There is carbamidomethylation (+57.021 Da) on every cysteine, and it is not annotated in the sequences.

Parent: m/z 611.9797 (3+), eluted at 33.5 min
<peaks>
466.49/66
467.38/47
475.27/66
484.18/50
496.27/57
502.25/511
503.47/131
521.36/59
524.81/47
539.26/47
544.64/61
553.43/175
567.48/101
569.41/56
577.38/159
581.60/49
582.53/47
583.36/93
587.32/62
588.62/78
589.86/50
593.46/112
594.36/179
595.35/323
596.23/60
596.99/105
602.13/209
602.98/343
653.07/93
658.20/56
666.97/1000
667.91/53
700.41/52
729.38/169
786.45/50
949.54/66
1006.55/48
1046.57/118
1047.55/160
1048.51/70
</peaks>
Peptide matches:
1) RQEQMLYGVNIPETR (0.90)
Modified residues: none | Theoretical neutral mass: 1832.9203 Da | Mass error: -1.7 ppm | Backbone bonds with an ion: 6 of 14 | Protein: Uncharacterized protein (TB927.1.1200, Q4GZ99) | Location: 114-128 | Species: Trypanosoma brucei | Neutral mass: 1832.917 Da | Residues the ladder does not order: R1-M5, N10-I11, P12-R15
Matched peaks:
<peaks>
466.49/66 unassigned
467.38/47 unassigned
475.27/66 b7++
484.18/50 y4-H2O+
496.27/57 unassigned
502.25/511 y4+
503.47/131 unassigned
521.36/59 unassigned
524.81/47 y9++
539.26/47 unassigned
544.64/61 unassigned
553.43/175 b9++
567.48/101 unassigned
569.41/56 unassigned
577.38/159 unassigned
581.60/49 y10++
582.53/47 unassigned
583.36/93 unassigned
587.32/62 unassigned
588.62/78 unassigned
589.86/50 unassigned
593.46/112 unassigned
594.36/179 unassigned
595.35/323 unassigned
596.23/60 unassigned
596.99/105 unassigned
602.13/209 unassigned
602.98/343 unassigned
653.07/93 unassigned
658.20/56 unassigned
666.97/1000 b11++
667.91/53 unassigned
700.41/52 unassigned
729.38/169 y6+
786.45/50 b6+
949.54/66 b7+
1006.55/48 b8+
1046.57/118 unassigned
1047.55/160 unassigned
1048.51/70 unassigned
</peaks>

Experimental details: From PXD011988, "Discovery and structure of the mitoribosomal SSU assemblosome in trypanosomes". Sample organism: Trypanosoma brucei brucei TREU927. Conditions of this sample: strain: TREU927; material: affinity-purified mitoribosomal small subunit assembly intermediate. Proteins were digested with trypsin. The instrument used was LTQ Orbitrap Elite. Fragment m/z values are accurate only to about 0.5.